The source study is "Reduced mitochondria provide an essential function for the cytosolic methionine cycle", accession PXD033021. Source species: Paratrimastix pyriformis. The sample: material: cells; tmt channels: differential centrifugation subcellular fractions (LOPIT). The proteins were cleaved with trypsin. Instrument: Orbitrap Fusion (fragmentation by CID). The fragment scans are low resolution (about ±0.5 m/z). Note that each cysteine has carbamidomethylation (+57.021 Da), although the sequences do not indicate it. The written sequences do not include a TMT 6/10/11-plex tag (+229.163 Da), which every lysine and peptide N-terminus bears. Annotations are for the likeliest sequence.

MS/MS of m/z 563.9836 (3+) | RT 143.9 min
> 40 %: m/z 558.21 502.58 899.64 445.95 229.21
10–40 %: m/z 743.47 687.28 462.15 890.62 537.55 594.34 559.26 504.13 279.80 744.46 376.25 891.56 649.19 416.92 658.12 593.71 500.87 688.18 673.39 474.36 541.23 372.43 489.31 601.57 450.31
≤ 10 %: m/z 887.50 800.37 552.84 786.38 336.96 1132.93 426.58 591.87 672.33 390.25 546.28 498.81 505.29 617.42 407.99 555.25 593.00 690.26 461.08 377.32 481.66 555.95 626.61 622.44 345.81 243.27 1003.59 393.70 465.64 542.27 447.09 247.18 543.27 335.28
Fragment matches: 279.80 y5++, 445.95 b6++, 461.08 y4, 474.36 y8++, 500.87 y9-H2O++, 502.58 b7++, 541.23 b3-H2O or y5-NH3, 558.21 y5, 672.33 b4, 673.39 y12++, 687.28 y6, 688.18 y6 M+1, 743.47 b5, 744.46 b5 M+1, 800.37 y7, 890.62 b6, 891.56 b6 M+1, 1003.59 b7
Matches:
1. DTLLAFLEPTANR (99%)
Formula: C73[13C]4H125N18[15N]O23
Calculated mass: 1688.9300 Da
Error: -0.6 ppm
Bonds covered: 7 of 12
Species: Paratrimastix pyriformis
Order not fixed by the main ion series: T2-L4, T10-R13